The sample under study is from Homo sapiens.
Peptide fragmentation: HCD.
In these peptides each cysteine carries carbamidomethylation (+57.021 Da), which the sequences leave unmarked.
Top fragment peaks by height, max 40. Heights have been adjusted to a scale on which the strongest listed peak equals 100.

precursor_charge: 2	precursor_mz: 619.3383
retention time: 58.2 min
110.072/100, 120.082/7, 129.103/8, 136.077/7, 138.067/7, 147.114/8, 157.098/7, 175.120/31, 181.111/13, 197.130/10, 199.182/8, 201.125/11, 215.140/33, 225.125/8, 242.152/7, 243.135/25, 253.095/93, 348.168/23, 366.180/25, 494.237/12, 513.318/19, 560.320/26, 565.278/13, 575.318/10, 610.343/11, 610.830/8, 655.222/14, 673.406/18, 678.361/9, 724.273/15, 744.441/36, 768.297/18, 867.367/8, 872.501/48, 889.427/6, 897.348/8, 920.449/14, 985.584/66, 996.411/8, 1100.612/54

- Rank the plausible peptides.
  1. HDIQALGTQVR, confident, 99%

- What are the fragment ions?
  175.120 (y1); 560.320 (y5); 673.406 (y6); 744.441 (y7); 872.501 (y8); 985.584 (y9); 1100.612 (y10); 253.095 (b2); 366.180 (b3); 494.237 (b4); 565.278 (b5); 678.361 (b6); 348.168 (b3-H2O); 610.830 (p-NH3++); 242.152 (internal-IQ); 110.072 (H immonium)

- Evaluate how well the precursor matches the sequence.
  Error in ppm: +3.7 (calculated m/z 619.3360).